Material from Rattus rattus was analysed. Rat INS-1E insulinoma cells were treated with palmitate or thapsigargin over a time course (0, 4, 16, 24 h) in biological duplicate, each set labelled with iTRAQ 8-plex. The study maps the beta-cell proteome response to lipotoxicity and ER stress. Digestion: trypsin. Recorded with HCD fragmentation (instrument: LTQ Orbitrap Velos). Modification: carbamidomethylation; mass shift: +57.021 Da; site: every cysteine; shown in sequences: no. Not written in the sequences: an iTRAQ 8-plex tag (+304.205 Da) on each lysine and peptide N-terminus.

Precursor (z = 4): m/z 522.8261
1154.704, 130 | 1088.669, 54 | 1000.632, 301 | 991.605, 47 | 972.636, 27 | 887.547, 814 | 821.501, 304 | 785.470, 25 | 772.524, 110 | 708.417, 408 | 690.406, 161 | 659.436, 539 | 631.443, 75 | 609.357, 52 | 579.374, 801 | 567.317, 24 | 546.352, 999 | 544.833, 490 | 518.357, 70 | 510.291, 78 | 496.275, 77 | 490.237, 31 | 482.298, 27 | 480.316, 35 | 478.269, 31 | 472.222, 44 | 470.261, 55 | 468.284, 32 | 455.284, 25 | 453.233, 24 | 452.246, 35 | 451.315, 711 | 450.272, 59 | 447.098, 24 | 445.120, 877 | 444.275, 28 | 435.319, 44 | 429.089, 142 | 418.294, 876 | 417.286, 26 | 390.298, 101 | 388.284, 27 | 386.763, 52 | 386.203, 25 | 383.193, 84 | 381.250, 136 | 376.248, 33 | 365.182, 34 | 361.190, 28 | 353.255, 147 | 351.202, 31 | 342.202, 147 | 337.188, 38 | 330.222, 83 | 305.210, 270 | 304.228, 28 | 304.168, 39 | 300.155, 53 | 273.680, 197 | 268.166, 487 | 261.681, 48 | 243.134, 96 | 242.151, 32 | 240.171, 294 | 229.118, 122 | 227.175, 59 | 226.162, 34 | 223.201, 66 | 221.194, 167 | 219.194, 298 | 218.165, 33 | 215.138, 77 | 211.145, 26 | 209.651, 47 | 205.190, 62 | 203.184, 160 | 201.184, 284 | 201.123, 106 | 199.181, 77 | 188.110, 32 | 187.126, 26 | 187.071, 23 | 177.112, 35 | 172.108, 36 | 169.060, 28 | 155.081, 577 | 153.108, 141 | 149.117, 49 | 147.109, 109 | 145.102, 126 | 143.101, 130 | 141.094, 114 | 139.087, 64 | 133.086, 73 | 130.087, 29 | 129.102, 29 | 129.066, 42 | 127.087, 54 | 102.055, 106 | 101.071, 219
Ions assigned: {"546.352": "b2", "418.294": "b1", "887.547": "b5", "579.374": "y3", "451.315": "y1", "155.081": "int PG", "659.436": "b3", "544.833": "y8 2+", "268.166": "int LPG", "708.417": "y4", "821.501": "y5", "1000.632": "b6", "305.210": "intact tag", "101.071": "immonium Q", "690.406": "y4-H2O", "342.202": "int LLD", "381.250": "int LPGI", "1154.704": "b8", "229.118": "int LD", "772.524": "b4", "201.123": "int LD-CO", "102.055": "immonium E", "390.298": "a1", "243.134": "int IE", "383.193": "int DLPG", "510.291": "int PGIIE", "215.138": "int IE-CO", "199.181": "int LL-CO", "631.443": "a3", "518.357": "a2", "227.175": "int LL", "470.261": "int QLLD", "127.087": "int PG-CO", "300.155": "int IEG", "261.681": "y2 2+", "991.605": "y7", "129.066": "int GA", "226.162": "y1 2+", "242.151": "int QL", "169.060": "int EG-H2O", "972.636": "a6", "211.145": "int LP", "455.284": "int LLDL", "567.317": "int PGIIEG", "187.071": "int EG"}
Putative peptide: IQLLDLPGIIEGAK
Confidence: 0.99
Could also be: none close
Modified residues: only the fixed ones
Calculated monoisotopic mass: 2087.2816 Da
Bonds covered: 13 of 13
Stretches of unproven order: none